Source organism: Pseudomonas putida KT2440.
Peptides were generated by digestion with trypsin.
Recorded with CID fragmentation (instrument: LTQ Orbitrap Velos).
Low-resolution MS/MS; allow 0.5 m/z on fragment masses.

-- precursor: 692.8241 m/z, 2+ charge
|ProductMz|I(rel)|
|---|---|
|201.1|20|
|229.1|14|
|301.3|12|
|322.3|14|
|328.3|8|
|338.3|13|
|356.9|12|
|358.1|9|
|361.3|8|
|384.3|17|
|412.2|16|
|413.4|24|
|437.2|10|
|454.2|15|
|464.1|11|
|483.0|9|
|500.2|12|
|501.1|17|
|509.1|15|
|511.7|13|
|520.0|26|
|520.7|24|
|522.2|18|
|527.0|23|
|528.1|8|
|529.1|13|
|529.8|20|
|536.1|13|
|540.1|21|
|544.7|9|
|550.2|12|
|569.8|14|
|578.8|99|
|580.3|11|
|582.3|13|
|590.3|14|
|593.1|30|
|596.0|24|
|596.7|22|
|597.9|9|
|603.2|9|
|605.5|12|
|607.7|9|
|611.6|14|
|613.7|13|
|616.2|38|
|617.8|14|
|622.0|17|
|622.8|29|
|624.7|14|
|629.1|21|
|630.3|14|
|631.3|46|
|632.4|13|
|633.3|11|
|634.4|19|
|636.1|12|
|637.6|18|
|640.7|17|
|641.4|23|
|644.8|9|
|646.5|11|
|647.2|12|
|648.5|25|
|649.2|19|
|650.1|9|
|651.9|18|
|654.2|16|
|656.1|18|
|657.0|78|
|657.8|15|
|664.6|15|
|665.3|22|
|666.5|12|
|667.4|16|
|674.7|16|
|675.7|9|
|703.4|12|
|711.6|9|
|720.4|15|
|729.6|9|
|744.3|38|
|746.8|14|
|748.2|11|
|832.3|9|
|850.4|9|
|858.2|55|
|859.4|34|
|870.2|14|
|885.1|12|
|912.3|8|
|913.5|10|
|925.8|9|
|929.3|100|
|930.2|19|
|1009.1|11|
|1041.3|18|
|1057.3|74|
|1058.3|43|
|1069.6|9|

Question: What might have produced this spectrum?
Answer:
  DLVQANQDYYR (almost certain, 99%)

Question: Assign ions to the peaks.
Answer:
929.3 y7
578.8 y9^2+
1057.3 y8
858.2 y6
1058.3 y8 isotope
744.3 y5
616.2 y4
641.4 b6
201.1 a2
930.2 y7 isotope
501.1 y3
509.1 b5-H2O
229.1 b2

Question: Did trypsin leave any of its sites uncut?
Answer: No missed cleavages.

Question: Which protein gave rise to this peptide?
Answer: Probable efflux pump outer membrane protein TtgC (ttgC, Q88N32), residues 404 to 414.

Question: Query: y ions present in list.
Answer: y3, y4, y5, y6, y7, y8 and y9.